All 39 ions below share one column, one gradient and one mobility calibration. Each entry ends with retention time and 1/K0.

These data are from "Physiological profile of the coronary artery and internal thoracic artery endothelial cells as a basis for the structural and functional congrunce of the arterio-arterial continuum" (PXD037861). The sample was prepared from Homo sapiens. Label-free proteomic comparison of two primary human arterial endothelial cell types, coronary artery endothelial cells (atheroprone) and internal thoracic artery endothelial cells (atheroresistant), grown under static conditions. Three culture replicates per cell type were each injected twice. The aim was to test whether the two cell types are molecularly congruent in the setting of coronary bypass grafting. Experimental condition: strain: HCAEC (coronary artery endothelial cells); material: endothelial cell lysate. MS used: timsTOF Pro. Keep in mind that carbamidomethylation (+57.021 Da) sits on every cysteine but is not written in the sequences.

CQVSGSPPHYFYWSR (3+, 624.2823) RT 22.7 min; 1/K0 = 0.894
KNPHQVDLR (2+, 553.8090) RT 6.7 min; 1/K0 = 0.890
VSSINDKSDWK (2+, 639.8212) RT 10.0 min; 1/K0 = 0.975
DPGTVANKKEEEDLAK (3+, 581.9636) RT 8.9 min; 1/K0 = 0.886
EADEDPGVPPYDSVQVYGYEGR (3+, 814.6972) RT 26.5 min; 1/K0 = 1.045
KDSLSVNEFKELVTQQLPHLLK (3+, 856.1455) RT 38.6 min; 1/K0 = 1.122
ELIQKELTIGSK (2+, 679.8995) RT 17.6 min; 1/K0 = 1.016
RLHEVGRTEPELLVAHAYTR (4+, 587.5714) RT 17.1 min; 1/K0 = 0.932
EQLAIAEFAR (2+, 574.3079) RT 25.3 min; 1/K0 = 0.913
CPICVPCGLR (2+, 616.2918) RT 20.7 min; 1/K0 = 0.946
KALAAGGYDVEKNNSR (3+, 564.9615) RT 8.9 min; 1/K0 = 0.898
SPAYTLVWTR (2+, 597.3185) RT 25.9 min; 1/K0 = 0.933
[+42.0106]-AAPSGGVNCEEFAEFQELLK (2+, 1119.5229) RT 42.9 min; 1/K0 = 1.253
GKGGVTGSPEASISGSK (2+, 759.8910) RT 9.0 min; 1/K0 = 1.029
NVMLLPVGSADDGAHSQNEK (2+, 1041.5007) RT 21.4 min; 1/K0 = 1.249
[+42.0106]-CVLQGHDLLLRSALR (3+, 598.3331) RT 23.9 min; 1/K0 = 0.907
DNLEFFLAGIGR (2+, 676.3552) RT 39.6 min; 1/K0 = 0.950
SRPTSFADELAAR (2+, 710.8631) RT 17.5 min; 1/K0 = 1.014
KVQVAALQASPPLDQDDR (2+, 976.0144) RT 19.1 min; 1/K0 = 1.169
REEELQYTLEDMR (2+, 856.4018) RT 22.2 min; 1/K0 = 1.087
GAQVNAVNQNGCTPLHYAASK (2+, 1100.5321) RT 15.6 min; 1/K0 = 1.270
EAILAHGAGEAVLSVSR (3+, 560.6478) RT 26.3 min; 1/K0 = 0.884
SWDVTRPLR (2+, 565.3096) RT 17.4 min; 1/K0 = 0.919
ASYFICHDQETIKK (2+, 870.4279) RT 13.0 min; 1/K0 = 1.126
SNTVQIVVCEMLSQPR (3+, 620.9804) RT 39.1 min; 1/K0 = 0.875
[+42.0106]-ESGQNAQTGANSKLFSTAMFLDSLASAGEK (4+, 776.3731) RT 30.3 min; 1/K0 = 1.025
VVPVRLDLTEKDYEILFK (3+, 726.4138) RT 34.4 min; 1/K0 = 0.938
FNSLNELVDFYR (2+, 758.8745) RT 35.9 min; 1/K0 = 1.039
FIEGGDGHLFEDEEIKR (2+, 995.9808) RT 20.6 min; 1/K0 = 1.189
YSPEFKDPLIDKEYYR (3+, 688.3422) RT 23.3 min; 1/K0 = 0.933
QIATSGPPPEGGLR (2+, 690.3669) RT 13.6 min; 1/K0 = 0.983
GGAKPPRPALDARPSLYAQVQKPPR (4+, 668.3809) RT 16.3 min; 1/K0 = 0.993
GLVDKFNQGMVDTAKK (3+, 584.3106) RT 18.3 min; 1/K0 = 0.886
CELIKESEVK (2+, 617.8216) RT 11.1 min; 1/K0 = 0.975
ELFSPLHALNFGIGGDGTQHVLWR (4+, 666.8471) RT 38.8 min; 1/K0 = 1.005
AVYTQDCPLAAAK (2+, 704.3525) RT 16.2 min; 1/K0 = 1.011
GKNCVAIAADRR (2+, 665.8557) RT 7.5 min; 1/K0 = 0.966
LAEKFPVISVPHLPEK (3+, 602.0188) RT 27.7 min; 1/K0 = 0.978
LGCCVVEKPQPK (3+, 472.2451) RT 9.8 min; 1/K0 = 0.867